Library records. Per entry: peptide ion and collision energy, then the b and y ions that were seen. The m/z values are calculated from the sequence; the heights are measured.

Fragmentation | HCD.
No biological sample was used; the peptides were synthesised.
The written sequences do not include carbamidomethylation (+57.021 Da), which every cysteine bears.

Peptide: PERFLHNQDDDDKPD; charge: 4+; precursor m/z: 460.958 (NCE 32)
134.04=21.44% <y1>
231.10=100.00% <y2>
260.81=4.21% <b6^3>
298.82=30.03% <b7^3>
341.51=13.59% <b8^3>
359.19=18.77% <y3>
379.85=23.97% <b9^3>
383.20=5.36% <b3>
390.71=63.77% <b6^2>
418.20=5.89% <b10^3>
447.73=55.66% <b7^2>
474.22=24.51% <y4>
511.76=18.53% <b8^2>
530.27=6.82% <b4>
569.28=24.23% <b9^2>
569.93=3.92% <b14^3>
589.25=23.32% <y5>
626.79=17.26% <b10^2>
643.36=33.37% <b5>
704.27=12.65% <y6>
780.42=19.23% <b6>
819.30=8.72% <y7>

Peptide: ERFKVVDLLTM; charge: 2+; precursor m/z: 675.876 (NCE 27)
150.06=13.49% <y1>
251.11=100.00% <y2>
286.15=6.60% <b2>
364.19=9.16% <y3>
437.74=12.61% <b7^2>
494.28=50.24% <b8^2>
550.83=87.89% <b9^2>
561.31=13.34% <b4>
601.35=70.17% <b10^2>
611.35=18.65% <y10^2>
660.38=26.95% <b5>
759.45=35.60% <b6>
874.48=35.23% <b7>
987.56=38.72% <b8>
1100.65=88.18% <b9>

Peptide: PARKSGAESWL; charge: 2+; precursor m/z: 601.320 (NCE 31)
132.10=11.51% <y1>
318.18=24.50% <y2>
399.22=11.09% <b8^2>
405.21=9.42% <y3>
442.73=48.97% <b9^2>
453.29=11.66% <b4>
535.77=100.00% <b10^2>
668.38=21.97% <b7>
797.43=62.21% <b8>
884.46=57.28% <b9>
1070.54=19.41% <b10>

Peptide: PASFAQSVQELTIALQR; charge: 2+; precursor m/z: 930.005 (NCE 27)
169.10=23.13% <b2>
175.12=16.21% <y1>
256.13=32.50% <b3>
303.18=23.62% <y2>
403.20=22.74% <b4>
416.26=30.27% <y3>
474.23=39.72% <b5>
487.30=74.71% <y4>
600.38=23.16% <y5>
602.29=54.44% <b6>
689.33=18.42% <b7>
701.43=51.12% <y6>
788.39=13.10% <b8>
814.51=34.42% <y7>
916.45=17.99% <b9>
943.56=51.66% <y8>
1045.49=15.08% <b10>
1071.62=82.91% <y9>
1170.68=56.69% <y10>
1257.72=100.00% <y11>
1259.63=12.23% <b12>
1385.77=73.88% <y12>
1456.81=43.75% <y13>
1603.88=9.89% <y14>
1690.91=10.41% <y15>

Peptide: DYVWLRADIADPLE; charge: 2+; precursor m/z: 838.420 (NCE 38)
148.06=10.81% <y1>
261.14=31.54% <y2>
279.10=42.26% <b2>
358.20=54.44% <y3>
378.17=23.19% <b3>
473.22=5.42% <y4>
564.25=9.12% <b4>
677.33=2.08% <b5>
833.43=8.90% <b6>
904.47=10.15% <b7>
999.51=3.21% <y9>
1019.49=65.48% <b8>
1112.59=3.76% <y10>
1132.58=11.63% <b9>
1203.62=25.07% <b10>
1298.67=6.16% <y11>
1318.64=100.00% <b11>
1397.74=1.39% <y12>

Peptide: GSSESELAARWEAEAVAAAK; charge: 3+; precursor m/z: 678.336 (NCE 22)
145.06=8.48% <b2>
147.11=1.40% <y1>
218.15=1.64% <y2>
232.09=1.56% <b3>
289.19=1.93% <y3>
360.22=3.51% <y4>
361.14=10.71% <b4>
365.71=1.89% <y8^2>
430.23=0.53% <y9^2>
448.17=4.29% <b5>
459.29=4.32% <y5>
494.74=14.50% <b10^2>
523.27=2.96% <y10^2>
530.33=6.45% <y6>
577.21=5.62% <b6>
587.78=4.49% <b11^2>
601.32=19.51% <y11^2>
636.84=40.38% <y12^2>
652.30=16.63% <b12^2>
659.37=10.09% <y7>
672.36=100.00% <y13^2>
687.82=6.09% <b13^2>
690.29=7.06% <b7>
728.90=37.23% <y14^2>
730.41=23.08% <y8>
752.34=3.31% <b14^2>
761.33=6.46% <b8>
787.86=1.95% <b15^2>
793.42=23.62% <y15^2>
832.37=2.79% <b9>
836.94=56.88% <y16^2>
859.45=5.61% <y9>
872.91=0.83% <b17^2>
901.46=14.92% <y17^2>
944.97=17.32% <y18^2>
988.47=3.31% <b10>
988.49=3.31% <y19^2>
1045.53=6.21% <y10>
1174.55=1.15% <b11>
1303.59=0.60% <b12>

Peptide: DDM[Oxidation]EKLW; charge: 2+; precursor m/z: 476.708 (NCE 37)
205.10=100.00% <y1>
231.06=31.35% <b2>
318.18=32.86% <y2>
361.68=3.53% <y5^2>
378.10=36.62% <b3>
446.28=29.79% <y3>
507.14=10.85% <b4>
575.32=19.02% <y4>
722.35=6.87% <y5>
748.32=6.69% <b6>

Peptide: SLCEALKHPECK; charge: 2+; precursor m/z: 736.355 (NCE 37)
147.11=10.75% <y1>
201.12=18.33% <b2>
307.14=73.14% <y2>
361.15=9.32% <b3>
436.19=11.28% <y3>
533.24=100.00% <y4>
561.23=8.42% <b5>
636.30=9.16% <y10^2>
670.30=27.93% <y5>
798.39=14.92% <y6>
911.48=12.27% <y7>
982.51=17.76% <y8>
1111.56=15.00% <y9>
1271.59=12.31% <y10>